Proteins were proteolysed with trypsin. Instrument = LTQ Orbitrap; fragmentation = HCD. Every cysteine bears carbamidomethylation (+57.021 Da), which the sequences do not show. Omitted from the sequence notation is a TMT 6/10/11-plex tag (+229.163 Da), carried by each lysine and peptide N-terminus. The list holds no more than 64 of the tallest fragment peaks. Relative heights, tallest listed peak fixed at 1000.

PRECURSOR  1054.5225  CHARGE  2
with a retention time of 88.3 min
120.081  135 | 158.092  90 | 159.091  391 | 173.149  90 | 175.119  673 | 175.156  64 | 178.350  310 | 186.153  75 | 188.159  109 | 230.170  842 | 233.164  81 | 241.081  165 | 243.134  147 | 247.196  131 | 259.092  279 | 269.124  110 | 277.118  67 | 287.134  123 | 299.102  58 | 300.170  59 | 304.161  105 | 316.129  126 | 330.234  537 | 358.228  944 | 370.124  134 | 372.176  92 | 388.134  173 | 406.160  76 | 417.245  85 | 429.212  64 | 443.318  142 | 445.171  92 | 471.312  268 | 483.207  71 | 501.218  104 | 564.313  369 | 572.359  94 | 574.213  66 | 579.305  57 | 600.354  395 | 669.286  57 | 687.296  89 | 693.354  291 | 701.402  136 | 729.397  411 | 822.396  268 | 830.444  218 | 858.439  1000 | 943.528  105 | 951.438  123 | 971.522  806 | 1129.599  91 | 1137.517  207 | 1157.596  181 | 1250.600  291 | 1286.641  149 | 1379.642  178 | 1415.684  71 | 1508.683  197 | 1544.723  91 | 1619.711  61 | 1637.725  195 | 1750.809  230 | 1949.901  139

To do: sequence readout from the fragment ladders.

Precursor neutral mass is 2107.030 Da (m/z 1054.5225, charge state 2+).

The y series goes from the C-terminus, and its starting value is water plus a proton (19.018):
y1 175.119: +156.101 = R
y2 304.161: +129.042 = E
y3 417.245: +113.084 = L/I
y4 564.313: +147.068 = F
y5 693.354: +129.041 = E
y6 822.396: +129.042 = E
y7 951.438: +129.042 = E
y8 1137.517: +186.079 = W
y9 1250.600: +113.083 = L/I
y10 1379.642: +129.042 = E
y11 1508.683: +129.041 = E
y12 1637.725: +129.042 = E
y13 1750.809: +113.084 = L/I
Spacing between the final y ion and MH+: 357.23 = Q with the terminal +229.16

From a start of one proton (1.007), the b ions read from the N-terminal end:
b1 358.228: +357.221 = Q with the terminal +229.16
b2 471.312: +113.084 = L/I
b3 600.354: +129.042 = E
b4 729.397: +129.043 = E
b5 858.439: +129.042 = E
b6 971.522: +113.083 = L/I
b7 1157.596: +186.074 = W
b8 1286.641: +129.045 = E
b9 1415.684: +129.043 = E
b10 1544.723: +129.039 = E

Match = QIEEELWEEEFIER, mass (calc.) = 2107.031 Da. Note that the steps do not separate L from I.

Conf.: 0.99
Peak annotations:
- 120.081: imm(F)
- 158.092: y1-NH3
- 159.091: imm(W)
- 175.119: y1
- 230.170: cleaved tag
- 241.081: int EE-H2O
- 243.134: int IE
- 259.092: int EE
- 277.118: int EF
- 287.134: y2-NH3
- 300.170: int LW
- 304.161: y2
- 316.129: int WE
- 330.234: a1
- 358.228: b1
- 370.124: int EEE-H2O
- 372.176: int IEE
- 388.134: int EEE
- 406.160: int EEF
- 417.245: y3
- 429.212: int ELW
- 443.318: a2
- 445.171: int WEE
- 471.312: b2
- 501.218: int IEEE
- 564.313: y4
- 572.359: a3
- 574.213: int WEEE
- 600.354: b3
- 693.354: y5
- 701.402: a4
- 729.397: b4
- 822.396: y6
- 830.444: a5
- 858.439: b5
- 943.528: a6
- 951.438: y7
- 971.522: b6
- 1129.599: a7
- 1137.517: y8
- 1157.596: b7
- 1250.600: y9
- 1286.641: b8
- 1379.642: y10
- 1415.684: b9
- 1508.683: y11
- 1544.723: b10
- 1619.711: y12-H2O
- 1637.725: y12
- 1750.809: y13